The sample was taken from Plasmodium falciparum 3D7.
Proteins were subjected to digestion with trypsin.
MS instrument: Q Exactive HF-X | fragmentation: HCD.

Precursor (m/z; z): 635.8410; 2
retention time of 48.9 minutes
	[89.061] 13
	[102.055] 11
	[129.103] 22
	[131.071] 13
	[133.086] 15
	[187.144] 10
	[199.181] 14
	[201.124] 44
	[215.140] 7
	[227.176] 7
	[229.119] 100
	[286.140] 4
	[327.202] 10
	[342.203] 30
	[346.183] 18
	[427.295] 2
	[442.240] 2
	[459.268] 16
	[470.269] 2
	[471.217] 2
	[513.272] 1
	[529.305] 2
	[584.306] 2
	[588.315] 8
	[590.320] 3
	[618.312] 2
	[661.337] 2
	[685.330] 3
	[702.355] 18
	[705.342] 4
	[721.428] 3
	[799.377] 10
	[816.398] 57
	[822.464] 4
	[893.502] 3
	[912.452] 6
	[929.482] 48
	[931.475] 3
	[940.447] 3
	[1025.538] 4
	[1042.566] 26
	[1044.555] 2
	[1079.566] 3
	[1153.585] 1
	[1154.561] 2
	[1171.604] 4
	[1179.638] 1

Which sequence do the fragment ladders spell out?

The neutral mass of the precursor (m/z 635.8410, 2+) is 1269.667 Da.

y series | from C-terminus | start H2O + H+ (19.018):
y ion 346.183: +327.165 = an unresolved gap
y ion 459.268: +113.085 = L/I
y ion 588.315: +129.047 = E
y ion 702.355: +114.040 = N
y ion 816.398: +114.043 = N
y ion 929.482: +113.084 = L/I
y ion 1042.566: +113.084 = L/I
y ion 1171.604: +129.038 = E
From the last y ion to the intact peptide (MH+): 99.07 = V

b ions in order from the N-terminus, measured from a proton (1.007):
b2 229.119: +228.112 = possibly D + L/I, or E + V, or M + P
b3 342.203: +113.084 = L/I

Partial sequence: VELLNNEL[327.165 Da]. Read L as L or I.

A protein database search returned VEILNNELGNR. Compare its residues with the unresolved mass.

327.165 = GNR (calculated 327.166)
The whole peptide comes to 1269.668 Da, against 1269.667 measured.

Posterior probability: 99%
Fragment matches:
- 346.183: y3
- 459.268: y4
- 588.315: y5
- 702.355: y6
- 816.398: y7
- 929.482: y8
- 1042.566: y9
- 1171.604: y10
- 229.119: b2
- 342.203: b3
- 442.240: y4-NH3
- 685.330: y6-NH3
- 799.377: y7-NH3
- 912.452: y8-NH3
- 1025.538: y9-NH3
- 513.272: y9-NH3²⁺
- 201.124: a2
- 199.181: internal-IL-CO
- 227.176: internal-IL
- 471.217: internal-LNNE
- 102.055: Imm-E